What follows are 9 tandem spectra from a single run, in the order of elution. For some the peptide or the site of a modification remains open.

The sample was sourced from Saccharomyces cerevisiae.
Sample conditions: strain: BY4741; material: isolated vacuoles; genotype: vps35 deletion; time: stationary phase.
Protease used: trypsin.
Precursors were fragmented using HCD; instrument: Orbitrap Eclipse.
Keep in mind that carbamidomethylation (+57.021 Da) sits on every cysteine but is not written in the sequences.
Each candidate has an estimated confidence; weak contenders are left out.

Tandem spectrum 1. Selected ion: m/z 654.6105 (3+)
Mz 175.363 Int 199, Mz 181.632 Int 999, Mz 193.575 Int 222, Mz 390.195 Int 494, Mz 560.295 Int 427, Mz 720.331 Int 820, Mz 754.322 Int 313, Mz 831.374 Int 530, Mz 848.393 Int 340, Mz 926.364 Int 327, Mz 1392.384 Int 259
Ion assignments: 390.195 y3; 560.295 y5; 720.331 y6; 848.393 y7; 754.322 b8; 926.364 b10; 831.374 y7-17
Plausible peptides:
1. SGHGNSVDDGSTQCGINEK (strong, 90%)

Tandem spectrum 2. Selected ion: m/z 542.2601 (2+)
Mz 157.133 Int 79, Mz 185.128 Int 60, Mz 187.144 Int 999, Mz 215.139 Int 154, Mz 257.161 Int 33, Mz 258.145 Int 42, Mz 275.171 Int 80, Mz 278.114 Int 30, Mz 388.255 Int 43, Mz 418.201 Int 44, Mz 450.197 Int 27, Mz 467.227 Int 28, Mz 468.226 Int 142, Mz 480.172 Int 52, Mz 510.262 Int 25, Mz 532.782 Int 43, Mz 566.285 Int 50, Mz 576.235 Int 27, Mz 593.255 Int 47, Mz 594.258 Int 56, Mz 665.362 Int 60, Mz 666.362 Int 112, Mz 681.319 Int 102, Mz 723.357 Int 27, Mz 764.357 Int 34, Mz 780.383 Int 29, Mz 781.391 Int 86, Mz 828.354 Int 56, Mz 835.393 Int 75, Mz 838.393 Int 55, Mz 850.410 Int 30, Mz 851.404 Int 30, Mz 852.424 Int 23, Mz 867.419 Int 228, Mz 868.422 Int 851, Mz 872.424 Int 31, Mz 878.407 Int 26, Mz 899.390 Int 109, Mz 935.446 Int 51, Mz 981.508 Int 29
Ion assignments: 467.227 y3; 681.319 y5; 828.354 y6; 899.390 y7; 450.197 y7(2+); 185.128 b2; 764.357 y6-64; 835.393 y7-64; 418.201 y7-64(2+); 157.133 a2; 510.262 prec-64(2+)
Plausible peptides:
1. ALAM(ox)DVEYR (strong, 90%)

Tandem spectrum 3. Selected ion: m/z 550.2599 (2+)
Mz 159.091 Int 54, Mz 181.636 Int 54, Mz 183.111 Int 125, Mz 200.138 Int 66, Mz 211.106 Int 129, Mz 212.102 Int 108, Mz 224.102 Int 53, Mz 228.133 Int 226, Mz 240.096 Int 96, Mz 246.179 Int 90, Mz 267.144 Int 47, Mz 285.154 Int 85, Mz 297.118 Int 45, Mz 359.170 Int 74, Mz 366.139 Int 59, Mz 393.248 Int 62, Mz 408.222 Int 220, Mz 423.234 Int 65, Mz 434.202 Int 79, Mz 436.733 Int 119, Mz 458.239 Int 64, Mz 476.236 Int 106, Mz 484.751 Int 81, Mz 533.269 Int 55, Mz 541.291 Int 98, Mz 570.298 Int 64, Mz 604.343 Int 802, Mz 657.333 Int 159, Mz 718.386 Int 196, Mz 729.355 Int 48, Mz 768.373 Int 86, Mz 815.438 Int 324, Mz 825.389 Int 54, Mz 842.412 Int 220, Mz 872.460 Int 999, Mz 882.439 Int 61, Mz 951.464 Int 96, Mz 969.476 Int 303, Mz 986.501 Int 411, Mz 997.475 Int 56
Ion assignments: 423.234 y3; 570.298 y4; 657.333 y5; 842.412 y7; 768.373 y6-17; 825.389 y7-17; 240.096 b2-18; 297.118 b3-18
Plausible peptides:
1. EQGQSFTFR (strong, 90%)
Further peaks fit a co-eluting peptide: INGPNPNFVK, charge 2, m/z 550.30; its peaks: 228.133 b2; 246.179 y2; 285.154 b3; 393.248 y3; 604.343 y5; 718.386 y6; 815.438 y7; 872.460 y8; 986.501 y9

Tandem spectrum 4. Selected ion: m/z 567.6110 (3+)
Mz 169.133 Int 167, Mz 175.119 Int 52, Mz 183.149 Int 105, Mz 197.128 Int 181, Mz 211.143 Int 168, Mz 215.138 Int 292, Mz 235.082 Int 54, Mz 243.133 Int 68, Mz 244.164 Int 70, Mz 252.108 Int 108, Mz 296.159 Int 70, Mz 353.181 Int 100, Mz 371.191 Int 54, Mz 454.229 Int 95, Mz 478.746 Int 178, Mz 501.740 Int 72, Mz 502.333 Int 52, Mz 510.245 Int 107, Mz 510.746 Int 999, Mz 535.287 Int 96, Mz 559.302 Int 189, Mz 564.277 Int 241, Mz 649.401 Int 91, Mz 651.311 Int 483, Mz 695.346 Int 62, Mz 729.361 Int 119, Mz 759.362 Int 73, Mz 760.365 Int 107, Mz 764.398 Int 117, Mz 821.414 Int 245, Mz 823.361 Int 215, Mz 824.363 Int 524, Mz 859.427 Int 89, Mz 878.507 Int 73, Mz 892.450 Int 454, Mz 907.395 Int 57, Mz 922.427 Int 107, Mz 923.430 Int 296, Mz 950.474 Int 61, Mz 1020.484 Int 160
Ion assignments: 244.164 y2; 729.361 y6; 252.108 b2; 235.082 b2-17
Plausible peptides:
1. NHVDVM(ox)FIHSNFPK (weak, 60%)

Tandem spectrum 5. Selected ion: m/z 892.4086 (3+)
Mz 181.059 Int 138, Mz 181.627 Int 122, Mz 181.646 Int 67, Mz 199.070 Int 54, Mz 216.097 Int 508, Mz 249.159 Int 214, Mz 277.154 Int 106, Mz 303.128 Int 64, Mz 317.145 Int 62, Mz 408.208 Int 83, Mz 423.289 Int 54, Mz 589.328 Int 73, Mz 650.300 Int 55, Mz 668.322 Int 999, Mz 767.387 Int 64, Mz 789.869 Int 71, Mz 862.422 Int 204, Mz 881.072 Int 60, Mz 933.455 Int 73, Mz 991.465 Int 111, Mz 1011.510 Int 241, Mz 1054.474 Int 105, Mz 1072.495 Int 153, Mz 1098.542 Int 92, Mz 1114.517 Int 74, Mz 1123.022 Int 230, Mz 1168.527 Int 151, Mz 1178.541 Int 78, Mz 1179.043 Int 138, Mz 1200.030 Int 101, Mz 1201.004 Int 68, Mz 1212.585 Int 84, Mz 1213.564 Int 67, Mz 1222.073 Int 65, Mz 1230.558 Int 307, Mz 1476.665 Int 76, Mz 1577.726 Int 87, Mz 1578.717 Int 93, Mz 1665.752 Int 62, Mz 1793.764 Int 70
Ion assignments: 408.208 y4; 668.322 y6; 767.387 y7; 1011.510 y9; 1098.542 y10; 1212.585 y11; 933.455 y17(2+); 1072.495 y19(2+); 1123.022 y20(2+); 1230.558 y22(2+); 216.097 b2; 303.128 b3; 1114.517 y20-17(2+); 1178.541 y21-17(2+); 199.070 b2-17; 317.145 internal SQT; 1179.043 y21-17(2+) 13C
Plausible peptides:
1. SQSQTYDSISHTQNSPFVPYSSSK (very strong, 99%)

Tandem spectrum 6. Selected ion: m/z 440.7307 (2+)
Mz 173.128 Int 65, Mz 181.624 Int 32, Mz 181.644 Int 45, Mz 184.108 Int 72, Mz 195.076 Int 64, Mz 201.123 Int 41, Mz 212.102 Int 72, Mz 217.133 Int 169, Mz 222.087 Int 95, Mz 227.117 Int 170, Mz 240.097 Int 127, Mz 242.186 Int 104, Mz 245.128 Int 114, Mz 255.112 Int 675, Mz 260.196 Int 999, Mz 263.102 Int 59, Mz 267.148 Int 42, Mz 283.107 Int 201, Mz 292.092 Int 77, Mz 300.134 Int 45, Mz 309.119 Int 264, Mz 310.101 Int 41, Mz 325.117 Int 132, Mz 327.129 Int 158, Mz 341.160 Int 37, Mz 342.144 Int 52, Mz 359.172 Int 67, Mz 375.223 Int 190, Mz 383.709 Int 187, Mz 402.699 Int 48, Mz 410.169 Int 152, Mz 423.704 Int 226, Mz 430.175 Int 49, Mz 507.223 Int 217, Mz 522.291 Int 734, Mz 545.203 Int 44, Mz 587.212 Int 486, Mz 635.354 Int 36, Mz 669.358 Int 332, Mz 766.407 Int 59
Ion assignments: 260.196 y2; 375.223 y3; 522.291 y4; 669.358 y5; 766.407 y6; 383.709 y6(2+); 212.102 b2; 359.172 b3; 242.186 y2-18; 195.076 b2-17; 341.160 b3-18; 342.144 b3-17; 184.108 a2; 217.133 internal PF-28; 245.128 internal PF; 263.102 internal FD; 410.169 internal FFD; 507.223 internal PFFD
Plausible peptides:
1. NPFFDLK (very strong, 99%)

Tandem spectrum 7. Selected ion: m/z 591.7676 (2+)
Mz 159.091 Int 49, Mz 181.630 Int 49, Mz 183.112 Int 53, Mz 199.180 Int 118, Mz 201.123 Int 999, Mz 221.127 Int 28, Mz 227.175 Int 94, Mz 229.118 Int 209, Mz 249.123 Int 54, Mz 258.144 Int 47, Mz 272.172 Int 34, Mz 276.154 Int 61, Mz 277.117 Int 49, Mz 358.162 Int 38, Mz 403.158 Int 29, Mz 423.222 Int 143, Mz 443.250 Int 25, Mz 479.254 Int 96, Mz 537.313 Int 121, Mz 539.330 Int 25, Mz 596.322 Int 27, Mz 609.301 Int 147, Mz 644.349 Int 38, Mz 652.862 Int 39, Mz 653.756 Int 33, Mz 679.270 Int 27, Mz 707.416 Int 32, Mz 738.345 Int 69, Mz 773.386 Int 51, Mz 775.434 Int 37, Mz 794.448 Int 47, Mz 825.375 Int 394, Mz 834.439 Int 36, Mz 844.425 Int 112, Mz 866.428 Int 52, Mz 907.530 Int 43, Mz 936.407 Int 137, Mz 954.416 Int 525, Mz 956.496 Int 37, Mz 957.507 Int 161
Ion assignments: 276.154 y2; 423.222 y3; 609.301 y4; 738.345 y5; 825.375 y6; 954.416 y7; 229.118 b2; 358.162 b3; 258.144 y2-18; 936.407 y7-18; 201.123 a2; 249.123 internal FE-28; 277.117 internal FE; 403.158 internal SEW; 159.091 Imm-W
Plausible peptides:
1. DLESEWFEK (very strong, 99%)

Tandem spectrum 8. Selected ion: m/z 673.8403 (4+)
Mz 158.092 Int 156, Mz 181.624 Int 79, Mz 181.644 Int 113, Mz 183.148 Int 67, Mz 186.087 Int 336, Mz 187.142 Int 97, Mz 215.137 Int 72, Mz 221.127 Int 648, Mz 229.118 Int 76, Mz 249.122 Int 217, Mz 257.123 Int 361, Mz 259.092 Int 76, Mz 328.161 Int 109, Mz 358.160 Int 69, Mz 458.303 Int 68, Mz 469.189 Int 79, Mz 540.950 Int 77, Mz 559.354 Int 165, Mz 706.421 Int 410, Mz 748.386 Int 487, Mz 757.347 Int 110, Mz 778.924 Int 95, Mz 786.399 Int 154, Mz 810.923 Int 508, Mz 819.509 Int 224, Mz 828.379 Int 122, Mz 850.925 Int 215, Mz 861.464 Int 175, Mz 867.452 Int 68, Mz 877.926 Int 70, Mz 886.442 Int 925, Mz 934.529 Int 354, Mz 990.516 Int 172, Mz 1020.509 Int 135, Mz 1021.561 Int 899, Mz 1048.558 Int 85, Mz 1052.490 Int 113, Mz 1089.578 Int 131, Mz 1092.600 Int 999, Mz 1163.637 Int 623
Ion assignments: 810.923 y14(2+); 540.950 y14(3+); 867.452 y15(2+); 1089.578 y19(2+); 186.087 b2; 257.123 b3; 828.379 b9; 778.924 y14-64(2+); 158.092 a2
Plausible peptides:
1. ANANSGEAIMIPITLDIEHM(ox)GHTIK (strong, 90%)

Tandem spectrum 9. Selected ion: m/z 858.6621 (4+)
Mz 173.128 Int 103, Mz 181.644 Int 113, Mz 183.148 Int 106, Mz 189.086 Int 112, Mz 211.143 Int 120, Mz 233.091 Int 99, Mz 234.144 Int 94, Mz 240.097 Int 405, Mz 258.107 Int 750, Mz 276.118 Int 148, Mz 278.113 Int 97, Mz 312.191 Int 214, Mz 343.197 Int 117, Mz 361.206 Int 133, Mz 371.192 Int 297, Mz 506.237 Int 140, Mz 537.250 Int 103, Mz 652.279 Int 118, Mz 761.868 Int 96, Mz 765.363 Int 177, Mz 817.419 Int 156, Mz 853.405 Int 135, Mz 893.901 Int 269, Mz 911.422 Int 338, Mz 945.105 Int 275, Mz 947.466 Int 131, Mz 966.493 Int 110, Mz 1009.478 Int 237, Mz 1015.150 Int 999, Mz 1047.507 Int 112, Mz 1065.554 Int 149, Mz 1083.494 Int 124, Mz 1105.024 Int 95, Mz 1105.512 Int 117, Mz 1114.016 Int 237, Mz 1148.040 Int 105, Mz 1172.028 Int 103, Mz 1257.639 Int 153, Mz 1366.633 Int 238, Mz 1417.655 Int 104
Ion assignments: 234.144 y2; 537.250 y5; 652.279 y6; 765.363 y7; 893.901 y16(2+); 1114.016 y20(2+); 1366.633 y25(2+); 911.422 y25(3+); 945.105 y26(3+); 1015.150 y28(3+); 189.086 b2; 276.118 b3; 1105.512 y20-17(2+); 258.107 b3-18; 371.192 b4-18; 183.148 internal IP-28; 211.143 internal IP; 312.191 internal PIT; 506.237 internal PGHVD
Plausible peptides:
1. STSIPITPGHVDPETLPHTDDVEDILDTSDSK (strong, 90%)